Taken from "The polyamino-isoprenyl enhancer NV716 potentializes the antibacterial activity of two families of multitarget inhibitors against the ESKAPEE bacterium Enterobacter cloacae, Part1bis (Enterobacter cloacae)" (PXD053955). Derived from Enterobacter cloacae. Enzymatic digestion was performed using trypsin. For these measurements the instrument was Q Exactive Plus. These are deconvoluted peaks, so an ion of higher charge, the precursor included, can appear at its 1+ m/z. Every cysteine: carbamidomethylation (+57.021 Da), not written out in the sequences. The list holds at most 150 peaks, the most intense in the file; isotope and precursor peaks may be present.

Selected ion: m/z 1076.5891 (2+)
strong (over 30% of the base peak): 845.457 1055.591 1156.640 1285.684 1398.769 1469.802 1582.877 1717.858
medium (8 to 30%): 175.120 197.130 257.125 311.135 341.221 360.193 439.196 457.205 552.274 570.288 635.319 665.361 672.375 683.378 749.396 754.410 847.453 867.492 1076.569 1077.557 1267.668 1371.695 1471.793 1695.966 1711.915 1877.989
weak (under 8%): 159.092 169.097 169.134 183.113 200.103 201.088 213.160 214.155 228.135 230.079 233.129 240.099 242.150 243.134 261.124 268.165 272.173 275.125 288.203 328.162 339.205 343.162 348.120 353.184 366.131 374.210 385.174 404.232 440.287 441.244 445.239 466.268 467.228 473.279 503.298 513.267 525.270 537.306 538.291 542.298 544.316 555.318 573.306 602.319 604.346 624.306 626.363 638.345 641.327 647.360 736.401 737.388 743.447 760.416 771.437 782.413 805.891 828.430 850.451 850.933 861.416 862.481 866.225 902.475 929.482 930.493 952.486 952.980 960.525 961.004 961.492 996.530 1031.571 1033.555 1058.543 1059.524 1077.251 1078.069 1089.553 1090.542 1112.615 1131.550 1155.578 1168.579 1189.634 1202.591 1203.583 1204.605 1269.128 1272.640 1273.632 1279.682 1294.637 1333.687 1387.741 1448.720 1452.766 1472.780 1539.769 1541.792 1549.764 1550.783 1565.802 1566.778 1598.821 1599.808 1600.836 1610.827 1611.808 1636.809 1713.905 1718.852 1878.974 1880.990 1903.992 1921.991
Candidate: EAQQLLALETPLPLPAYER
P(correct): 99%
Mods: none
Molecular formula: C98H158N24O30
Error: +2.8 ppm
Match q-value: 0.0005
From protein: Glycine--tRNA ligase alpha subunit (glyQ, A0A144S3Z5)
Measured neutral mass: 2151.164 Da
Residues whose order the peaks leave open: E1-A2, P11-L12, P13-L14, P15-A16, Y17-E18
Fragment assignments: y1 (175.120), y3 (467.228), y5 (635.319), y7 (845.457), y9 (1055.591), y10 (1156.640), y11 (1285.684), y12 (1398.769), y13 (1469.802), y14 (1582.877), y15 (1695.966), b2 (201.088), b4 (457.205), b5 (570.288), b6 (683.378), b7 (754.410), b8 (867.492), b9 (996.530), y7-NH3 (828.430), y11-H2O (1267.668), y13-NH3 (1452.766), b3-H2O (311.135), b4-H2O (439.196), b5-H2O (552.274), b6-H2O (665.361), b7-H2O (736.401), b7-NH3 (737.388), b13-NH3 (1387.741), a5 (542.298), internal PA (169.097), internal AQ (200.103), internal QL-CO (214.155), internal QL (242.150), internal LE (243.134), internal QQ (257.125), internal AQQ (328.162), internal AQQL (441.244)